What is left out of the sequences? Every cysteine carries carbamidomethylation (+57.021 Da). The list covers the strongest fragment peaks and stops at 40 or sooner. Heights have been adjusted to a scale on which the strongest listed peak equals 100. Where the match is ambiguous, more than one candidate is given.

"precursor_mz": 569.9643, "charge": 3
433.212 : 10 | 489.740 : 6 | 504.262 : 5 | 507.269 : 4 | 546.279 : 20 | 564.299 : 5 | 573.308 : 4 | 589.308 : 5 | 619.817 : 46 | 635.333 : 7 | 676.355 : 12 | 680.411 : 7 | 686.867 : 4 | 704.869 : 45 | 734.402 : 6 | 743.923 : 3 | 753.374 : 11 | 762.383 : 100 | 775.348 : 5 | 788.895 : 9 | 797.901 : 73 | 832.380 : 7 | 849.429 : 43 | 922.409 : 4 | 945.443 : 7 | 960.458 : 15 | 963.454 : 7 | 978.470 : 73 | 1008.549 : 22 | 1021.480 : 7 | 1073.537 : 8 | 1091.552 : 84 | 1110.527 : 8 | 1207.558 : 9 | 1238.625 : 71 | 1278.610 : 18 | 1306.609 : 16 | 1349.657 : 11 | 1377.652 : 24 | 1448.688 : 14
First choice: LADGLFLESCREVAK (prob. 99%)
Modified residues: only the fixed ones | Formula: C74H122N20O24S | Theoretical neutral mass: 1706.8662 Da | Bonds covered: 7 of 14 | Measured neutral mass: 1706.871 Da
Peak identities: {"1091.552": "y9", "978.470": "y8", "797.901": "y14²⁺", "1238.625": "y10", "619.817": "y10²⁺", "704.869": "y12²⁺", "849.429": "y7", "546.279": "y9²⁺", "960.458": "y8-H2O", "676.355": "y11²⁺", "753.374": "y13-H2O²⁺", "433.212": "internal DGLF", "788.895": "y14-H2O²⁺", "1073.537": "y9-H2O", "489.740": "y8²⁺"}

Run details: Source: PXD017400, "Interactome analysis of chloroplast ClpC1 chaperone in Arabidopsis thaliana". Sample organism: Arabidopsis thaliana. The sample: material: rosette leaf, StrepTactin affinity eluate. Enzyme used for proteolysis: trypsin. The mass spectrometer was Q Exactive.